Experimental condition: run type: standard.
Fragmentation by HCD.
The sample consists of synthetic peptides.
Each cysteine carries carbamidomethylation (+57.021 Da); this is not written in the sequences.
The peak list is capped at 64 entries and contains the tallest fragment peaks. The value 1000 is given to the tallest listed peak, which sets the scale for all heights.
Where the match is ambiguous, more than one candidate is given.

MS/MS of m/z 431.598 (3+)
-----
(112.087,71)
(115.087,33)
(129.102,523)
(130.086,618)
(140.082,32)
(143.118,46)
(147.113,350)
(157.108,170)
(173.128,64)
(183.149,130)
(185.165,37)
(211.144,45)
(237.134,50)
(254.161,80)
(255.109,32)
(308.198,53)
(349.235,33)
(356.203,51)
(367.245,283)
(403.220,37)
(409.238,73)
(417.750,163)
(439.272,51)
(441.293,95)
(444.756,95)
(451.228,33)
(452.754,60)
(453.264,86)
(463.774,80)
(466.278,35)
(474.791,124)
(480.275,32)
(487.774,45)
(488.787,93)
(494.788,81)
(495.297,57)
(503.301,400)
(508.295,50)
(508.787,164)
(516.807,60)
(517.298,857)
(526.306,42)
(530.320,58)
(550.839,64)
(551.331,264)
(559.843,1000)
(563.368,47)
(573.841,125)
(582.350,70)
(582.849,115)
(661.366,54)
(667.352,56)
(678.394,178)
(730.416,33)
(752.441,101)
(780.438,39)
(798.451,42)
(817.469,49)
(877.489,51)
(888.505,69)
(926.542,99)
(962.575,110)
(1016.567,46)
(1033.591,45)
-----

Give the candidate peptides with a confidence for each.
RPLPVDRAAGLK (99%)

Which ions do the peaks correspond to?
Imm-R-NH3: 112.087
y1-H2O: 129.102
y1-NH3: 130.086
y1: 147.113
int. PL-CO: 183.149
int. PL: 211.144
b2-NH3: 237.134
b2: 254.161
y6^2: 308.198
b3-H2O: 349.235
int. RAAG: 356.203
b3: 367.245
b7-NH3^2: 409.238
b7^2: 417.750
b8-NH3^2: 444.756
y9^2: 463.774
b9-NH3^2: 480.275
b9^2: 488.787
b10-H2O^2: 508.295
b10-NH3^2: 508.787
b10^2: 517.298
y11-H2O^2: 559.843
b5: 563.368
b11^2: 573.841
b6-NH3: 661.366
b6: 678.394
y7: 730.416
b7-NH3: 817.469
b8-NH3: 888.505
y9: 926.542
b10-NH3: 1016.567
b10: 1033.591

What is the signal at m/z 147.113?
That's y1 at m/z 147.113, in other words the last residue (K), charge 1+.

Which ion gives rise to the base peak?
The ion observed at m/z 559.843 is y11-H2O^2. It represents the last 11 residues (PLPVDRAAGLK), charge 2+ after loss of water.

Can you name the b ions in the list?
b2, b3, b5, b6, b7, b9, b10 and b11.